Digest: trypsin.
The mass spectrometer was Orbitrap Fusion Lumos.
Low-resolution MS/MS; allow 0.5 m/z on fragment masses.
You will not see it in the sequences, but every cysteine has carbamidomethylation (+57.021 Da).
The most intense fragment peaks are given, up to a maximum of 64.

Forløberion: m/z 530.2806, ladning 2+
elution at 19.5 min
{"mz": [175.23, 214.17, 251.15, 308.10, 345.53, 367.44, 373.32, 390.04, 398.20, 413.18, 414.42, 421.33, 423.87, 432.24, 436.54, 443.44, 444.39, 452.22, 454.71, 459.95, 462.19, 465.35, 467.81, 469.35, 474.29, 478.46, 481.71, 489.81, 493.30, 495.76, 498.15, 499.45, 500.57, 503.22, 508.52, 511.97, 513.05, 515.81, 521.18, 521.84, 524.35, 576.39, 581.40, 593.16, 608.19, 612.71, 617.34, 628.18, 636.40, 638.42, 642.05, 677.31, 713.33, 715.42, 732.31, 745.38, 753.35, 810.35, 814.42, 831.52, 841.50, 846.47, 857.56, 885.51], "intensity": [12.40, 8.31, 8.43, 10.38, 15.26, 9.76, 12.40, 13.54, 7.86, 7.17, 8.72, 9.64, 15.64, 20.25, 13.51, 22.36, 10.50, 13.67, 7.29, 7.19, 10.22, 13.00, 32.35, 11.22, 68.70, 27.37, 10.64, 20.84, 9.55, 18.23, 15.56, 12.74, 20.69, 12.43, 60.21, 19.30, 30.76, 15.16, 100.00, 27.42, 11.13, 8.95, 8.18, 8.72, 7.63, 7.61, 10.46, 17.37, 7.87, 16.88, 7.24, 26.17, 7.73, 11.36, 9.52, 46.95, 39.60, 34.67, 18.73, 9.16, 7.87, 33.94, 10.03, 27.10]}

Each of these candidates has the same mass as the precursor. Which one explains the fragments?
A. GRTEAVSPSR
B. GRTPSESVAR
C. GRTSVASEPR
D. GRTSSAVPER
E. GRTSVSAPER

B, GRTPSESVAR. Matching the b and y ions to the spectrum gives 10 for A, 14 for B, 9 for C, 9 for D and 9 for E.

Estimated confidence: confident
Annotated peaks: y1 = 175.23 | y4 = 432.24 | y7 = 745.38 | y7 2+ = 373.32 | y8 = 846.47 | y8 2+ = 423.87 | b2 = 214.17 | b7 = 715.42 | b8 = 814.42 | b9 = 885.51 | parent-H2O 2+ = 521.18